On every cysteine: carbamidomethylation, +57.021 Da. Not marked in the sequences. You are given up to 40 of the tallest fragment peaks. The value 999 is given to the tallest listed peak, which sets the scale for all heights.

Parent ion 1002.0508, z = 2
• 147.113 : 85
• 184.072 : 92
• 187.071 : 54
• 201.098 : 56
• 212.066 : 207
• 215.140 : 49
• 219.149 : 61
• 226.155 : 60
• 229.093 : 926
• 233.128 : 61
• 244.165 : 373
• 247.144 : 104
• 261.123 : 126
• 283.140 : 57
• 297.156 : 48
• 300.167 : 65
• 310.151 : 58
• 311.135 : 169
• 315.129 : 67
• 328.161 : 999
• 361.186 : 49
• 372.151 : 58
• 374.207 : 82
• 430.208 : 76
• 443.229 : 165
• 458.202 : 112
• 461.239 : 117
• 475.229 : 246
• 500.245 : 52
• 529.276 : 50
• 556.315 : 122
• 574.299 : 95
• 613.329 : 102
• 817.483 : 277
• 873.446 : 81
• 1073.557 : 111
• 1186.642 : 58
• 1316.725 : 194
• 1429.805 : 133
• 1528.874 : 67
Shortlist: {"NNVFVIGEQGKPYISLPK": "confident, 99%"}
Calculated mass: 2002.0888 Da
Precursor error: -0.9 ppm
Share of listed intensity explained: 84%
Bond coverage: 9 of 17
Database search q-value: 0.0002
Protein: Small ribosomal subunit protein eS4B (RPS4B, P0CX36)
Residues: 223-240
Protein's organism: Saccharomyces cerevisiae
Neutral mass: 2002.087 Da
Cleavage: one end was not made by the enzyme
Fragment matches: 147.113 (y(1)) | 187.071 (int GE) | 201.098 (a(2)) | 212.066 (b(2)-NH3) | 219.149 (int VF-CO) | 226.155 (y(2)-H2O) | 229.093 (b(2)) | 233.128 (int PY-CO) | 244.165 (y(2)) | 247.144 (int VF) | 261.123 (int PY) | 300.167 (a(3)) | 310.151 (b(3)-H2O) | 311.135 (b(3)-NH3) | 315.129 (int GEQ) | 328.161 (b(3)) | 361.186 (int NVF) | 372.151 (int GEQG) | 374.207 (int PYI) | 458.202 (b(4)-NH3) | 461.239 (int PYIS) | 475.229 (b(4)) | 574.299 (b(5)) | 817.483 (y(7)) | 873.446 (b(8)) | 1316.725 (y(12)) | 1429.805 (y(13)) | 1528.874 (y(14))

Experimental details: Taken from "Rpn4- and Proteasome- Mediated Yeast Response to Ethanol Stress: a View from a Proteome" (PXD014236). In terms of species, the sample is from Saccharomyces cerevisiae. Proteins were subjected to digestion with trypsin. The instrument was Q Exactive HF.